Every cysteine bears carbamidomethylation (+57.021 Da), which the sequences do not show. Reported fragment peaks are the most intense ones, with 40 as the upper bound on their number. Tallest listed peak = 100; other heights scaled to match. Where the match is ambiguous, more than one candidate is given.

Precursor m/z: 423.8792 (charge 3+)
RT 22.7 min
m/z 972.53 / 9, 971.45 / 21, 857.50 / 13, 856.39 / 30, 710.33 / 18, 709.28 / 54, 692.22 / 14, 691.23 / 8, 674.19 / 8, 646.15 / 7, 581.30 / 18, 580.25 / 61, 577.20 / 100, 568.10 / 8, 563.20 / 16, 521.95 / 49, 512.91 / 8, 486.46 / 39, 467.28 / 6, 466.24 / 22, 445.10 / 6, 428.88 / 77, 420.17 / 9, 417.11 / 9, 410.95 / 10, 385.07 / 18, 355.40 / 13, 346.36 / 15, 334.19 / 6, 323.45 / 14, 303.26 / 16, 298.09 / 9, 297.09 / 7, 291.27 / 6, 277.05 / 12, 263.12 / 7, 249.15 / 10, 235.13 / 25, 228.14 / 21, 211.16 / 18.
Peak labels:
ion	m/z
y2	303.26
y3	466.24
y4	580.25
y5	709.28
y5^2+	355.40
y6	856.39
y6^2+	428.88
y7	971.45
y7^2+	486.46
y8^2+	521.95
b2	228.14
y4-NH3	563.20
y5-H2O	691.23
y8-H2O^2+	512.91
b2-NH3	211.16
y6-NH3^2+ or y6-H2O^2+	420.17
y3 M+1	467.28
y4 M+1	581.30
y5 M+1	710.33
y6 M+1	857.50
y7 M+1	972.53
Possible identities: {"VQADFENYKR": "99%"}
Modified residues: none
Chemical formula: C56H84N16O18
Calculated mass: 1268.6149 Da
Precursor neutral mass: 1268.616 Da

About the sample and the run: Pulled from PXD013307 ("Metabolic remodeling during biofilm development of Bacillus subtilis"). Biological source: Bacillus subtilis subsp. subtilis NCIB 3610 = ATCC 6051 = DSM 10. Conditions of this sample: strain: NCIB 3610; material: pellicle biofilm cells; time: 28 h. Digestion was done with trypsin. Fragmentation: HCD. Fragment masses are of low resolution, good to about 0.5 m/z.